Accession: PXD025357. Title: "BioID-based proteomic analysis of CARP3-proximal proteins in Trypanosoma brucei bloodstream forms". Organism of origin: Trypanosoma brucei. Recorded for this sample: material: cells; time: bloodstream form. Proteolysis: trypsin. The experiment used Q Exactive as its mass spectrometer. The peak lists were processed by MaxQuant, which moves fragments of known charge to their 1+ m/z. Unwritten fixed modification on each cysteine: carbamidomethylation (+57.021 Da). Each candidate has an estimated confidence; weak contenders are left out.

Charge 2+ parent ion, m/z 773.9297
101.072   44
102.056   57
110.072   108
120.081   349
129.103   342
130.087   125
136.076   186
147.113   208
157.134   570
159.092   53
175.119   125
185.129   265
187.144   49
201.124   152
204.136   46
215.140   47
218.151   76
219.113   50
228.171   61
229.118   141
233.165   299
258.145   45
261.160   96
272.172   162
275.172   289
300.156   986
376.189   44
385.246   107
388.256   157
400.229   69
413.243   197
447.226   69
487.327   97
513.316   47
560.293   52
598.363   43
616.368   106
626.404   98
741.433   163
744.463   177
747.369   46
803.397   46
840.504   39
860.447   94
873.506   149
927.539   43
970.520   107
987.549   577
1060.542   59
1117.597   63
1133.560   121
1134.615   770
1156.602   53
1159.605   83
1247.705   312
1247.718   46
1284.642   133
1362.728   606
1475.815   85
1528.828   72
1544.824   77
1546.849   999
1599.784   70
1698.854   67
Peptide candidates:
1. AIDLFNEKEVLGAK: confident
Theoretical neutral mass: 1545.8403 Da
Mass error: +3.0 ppm
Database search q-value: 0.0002
Peak labels:
  1546.849 precursor+
  300.156 b3+
  1134.615 y10+
  1362.728 y12+
  987.549 y9+
  157.134 a2+
  120.081 imm F
  129.103 y1-H2O+
  1247.705 y11+
  233.165 int LF-CO
  275.172 y3+
  185.129 b2+
  147.113 y1+
  413.243 b4+
  744.463 y7+
  388.256 y4+
  201.124 y2-NH3+
  873.506 y8+
  229.118 int ID
  130.087 y1-NH3+
  385.246 a4+
  970.520 y9-NH3+
  616.368 y6+
  487.327 y5+
  261.160 int LF
  1475.815 y13+
  1159.605 b10+
  218.151 y2+
  1117.597 y10-NH3+
  1060.542 b9+
  102.056 imm E
  803.397 b7+
  258.145 y3-NH3+
  376.189 int DLF
  598.363 y6-H2O+